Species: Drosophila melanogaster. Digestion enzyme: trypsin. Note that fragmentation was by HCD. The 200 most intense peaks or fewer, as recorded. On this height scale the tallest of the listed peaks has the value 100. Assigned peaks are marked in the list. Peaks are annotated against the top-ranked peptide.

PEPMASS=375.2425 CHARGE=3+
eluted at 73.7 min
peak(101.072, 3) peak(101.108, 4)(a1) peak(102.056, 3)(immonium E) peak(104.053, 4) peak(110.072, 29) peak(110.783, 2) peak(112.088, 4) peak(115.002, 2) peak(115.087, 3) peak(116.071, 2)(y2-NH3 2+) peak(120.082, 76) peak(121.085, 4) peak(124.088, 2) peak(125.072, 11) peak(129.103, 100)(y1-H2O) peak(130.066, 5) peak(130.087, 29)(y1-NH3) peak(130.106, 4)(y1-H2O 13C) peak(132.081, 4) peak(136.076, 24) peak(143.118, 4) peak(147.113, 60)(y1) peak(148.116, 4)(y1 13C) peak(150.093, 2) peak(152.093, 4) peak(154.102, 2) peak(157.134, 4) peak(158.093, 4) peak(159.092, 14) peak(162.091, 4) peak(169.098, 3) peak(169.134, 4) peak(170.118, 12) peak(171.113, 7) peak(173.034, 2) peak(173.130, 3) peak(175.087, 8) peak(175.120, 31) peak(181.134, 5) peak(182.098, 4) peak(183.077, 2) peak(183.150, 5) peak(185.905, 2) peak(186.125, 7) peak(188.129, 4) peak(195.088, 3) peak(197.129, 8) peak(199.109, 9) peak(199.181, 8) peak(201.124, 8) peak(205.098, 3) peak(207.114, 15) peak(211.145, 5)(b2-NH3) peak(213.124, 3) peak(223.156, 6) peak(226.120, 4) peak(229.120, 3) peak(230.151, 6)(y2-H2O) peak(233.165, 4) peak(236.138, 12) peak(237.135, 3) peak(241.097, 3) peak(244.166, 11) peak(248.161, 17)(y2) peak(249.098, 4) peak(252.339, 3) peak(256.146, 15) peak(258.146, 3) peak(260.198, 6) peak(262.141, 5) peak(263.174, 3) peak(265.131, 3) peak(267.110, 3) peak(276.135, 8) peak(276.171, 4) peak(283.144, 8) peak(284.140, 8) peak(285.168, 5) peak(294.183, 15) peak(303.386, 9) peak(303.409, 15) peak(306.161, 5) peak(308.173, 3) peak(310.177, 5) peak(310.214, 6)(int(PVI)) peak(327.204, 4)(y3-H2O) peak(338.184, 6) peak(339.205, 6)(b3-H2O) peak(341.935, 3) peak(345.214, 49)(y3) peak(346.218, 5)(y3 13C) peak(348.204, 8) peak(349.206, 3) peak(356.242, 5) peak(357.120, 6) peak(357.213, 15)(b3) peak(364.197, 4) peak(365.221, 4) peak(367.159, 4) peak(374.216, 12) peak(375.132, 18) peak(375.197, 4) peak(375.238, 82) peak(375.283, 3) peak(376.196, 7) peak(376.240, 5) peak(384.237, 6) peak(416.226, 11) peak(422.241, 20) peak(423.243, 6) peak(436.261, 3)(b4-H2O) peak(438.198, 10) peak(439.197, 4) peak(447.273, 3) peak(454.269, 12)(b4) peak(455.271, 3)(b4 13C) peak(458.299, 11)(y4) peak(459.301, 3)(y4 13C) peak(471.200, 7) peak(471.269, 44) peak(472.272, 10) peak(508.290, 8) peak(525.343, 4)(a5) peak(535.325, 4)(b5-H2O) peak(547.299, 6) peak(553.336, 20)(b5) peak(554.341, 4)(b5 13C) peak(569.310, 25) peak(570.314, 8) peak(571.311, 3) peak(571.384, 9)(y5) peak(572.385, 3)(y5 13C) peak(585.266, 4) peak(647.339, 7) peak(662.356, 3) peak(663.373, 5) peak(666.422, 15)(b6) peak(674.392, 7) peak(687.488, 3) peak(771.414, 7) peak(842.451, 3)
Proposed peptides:
- KVEPVILPTK, probability 99%
Mods: none | Chemical formula: C53H94N12O14 | Theoretical neutral mass: 1122.7012 Da | Explained intensity: 31% | Precursor neutral mass: 1122.706 Da